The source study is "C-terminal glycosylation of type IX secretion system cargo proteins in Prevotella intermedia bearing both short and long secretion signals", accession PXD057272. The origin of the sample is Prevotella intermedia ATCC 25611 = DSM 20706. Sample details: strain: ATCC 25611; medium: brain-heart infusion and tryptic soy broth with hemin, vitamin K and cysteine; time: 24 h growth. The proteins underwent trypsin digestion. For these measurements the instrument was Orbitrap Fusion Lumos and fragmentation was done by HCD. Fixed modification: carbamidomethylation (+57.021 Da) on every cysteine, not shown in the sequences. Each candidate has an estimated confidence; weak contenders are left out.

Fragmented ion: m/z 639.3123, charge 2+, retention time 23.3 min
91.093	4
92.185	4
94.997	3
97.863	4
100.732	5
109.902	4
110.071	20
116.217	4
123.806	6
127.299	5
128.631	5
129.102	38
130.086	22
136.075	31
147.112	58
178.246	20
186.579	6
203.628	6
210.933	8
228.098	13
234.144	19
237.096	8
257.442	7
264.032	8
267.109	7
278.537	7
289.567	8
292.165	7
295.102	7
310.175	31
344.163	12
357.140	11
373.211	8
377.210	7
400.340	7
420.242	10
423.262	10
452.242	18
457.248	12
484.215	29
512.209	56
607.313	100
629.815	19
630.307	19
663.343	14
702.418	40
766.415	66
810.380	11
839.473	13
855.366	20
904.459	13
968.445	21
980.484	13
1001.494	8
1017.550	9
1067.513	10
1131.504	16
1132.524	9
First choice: GSTEHPM[Oxidation]VLYK, probability 0.99
Formula: C56H88N14O18S
Mass error: -1.7 ppm
Explained intensity: 72%
Bonds covered: 5 of 10
Precursor neutral mass: 1276.610 Da
Assigned peaks:
mz,ion
147.112,y1
310.175,y2
423.262,y3
766.415,y6
452.242,y7^2
512.209,b5
855.366,b8
968.445,b9
1131.504,b10
129.102,y1-H2O
130.086,y1-NH3
292.165,y2-H2O
702.418,y6-CH4SO
839.473,y7-CH4SO
420.242,y7-CH4SO^2
228.098,b3-H2O
357.140,b4-H2O
1067.513,b10-CH4SO
484.215,a5
607.313,p-CH4SO^2
630.307,p-H2O^2
267.109,internal EH
344.163,internal PM[Oxidation]V
457.248,internal PM[Oxidation]VL
110.071,immonium H
136.075,immonium Y